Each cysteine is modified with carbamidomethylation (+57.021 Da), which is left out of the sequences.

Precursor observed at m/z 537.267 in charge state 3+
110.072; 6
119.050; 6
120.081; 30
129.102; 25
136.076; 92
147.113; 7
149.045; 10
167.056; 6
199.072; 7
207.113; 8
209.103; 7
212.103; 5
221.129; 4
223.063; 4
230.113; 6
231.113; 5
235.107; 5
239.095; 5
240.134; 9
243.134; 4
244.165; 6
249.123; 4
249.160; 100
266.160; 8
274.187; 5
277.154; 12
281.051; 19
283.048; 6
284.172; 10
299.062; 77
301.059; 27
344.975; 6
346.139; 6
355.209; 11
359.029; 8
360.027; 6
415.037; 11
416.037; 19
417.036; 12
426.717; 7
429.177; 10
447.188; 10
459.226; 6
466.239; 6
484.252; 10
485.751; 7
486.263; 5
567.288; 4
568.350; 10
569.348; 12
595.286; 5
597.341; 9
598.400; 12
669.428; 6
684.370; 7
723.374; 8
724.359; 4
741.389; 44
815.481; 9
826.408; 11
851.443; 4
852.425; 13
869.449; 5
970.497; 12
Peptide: YIESFTQGSIEAHK [99%]
Intensity explained: 58% | Precursor neutral mass: 1608.779 Da | Stretches of unproven order: Y1-I2, E3-F5
Fragment ions: 110.072 (H immonium) | 120.081 (F immonium) | 129.102 (y1-H2O+) | 136.076 (Y immonium) | 147.113 (y1+) | 207.113 (int. SF-CO) | 209.103 (int. AH) | 212.103 (int. TQ-H2O) | 221.129 (int. FT-CO) | 230.113 (int. TQ) | 231.113 (int. FT-H2O) | 235.107 (int. SF) | 243.134 (int. IE) | 249.123 (int. FT) | 249.160 (a2+) | 266.160 (y2-H2O+) | 277.154 (b2+) | 284.172 (y2+) | 355.209 (y3+) | 426.717 (y8-NH3++) | 466.239 (y4-H2O+) | 484.252 (y4+) | 485.751 (y9++) | 597.341 (y5+) | 684.370 (y6+) | 723.374 (y7-H2O+) | 724.359 (y7-NH3+) | 741.389 (y7+) | 851.443 (y8-H2O+) | 852.425 (y8-NH3+) | 869.449 (y8+) | 970.497 (y9+)

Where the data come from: Organism: Homo sapiens. Fragmentation type: HCD.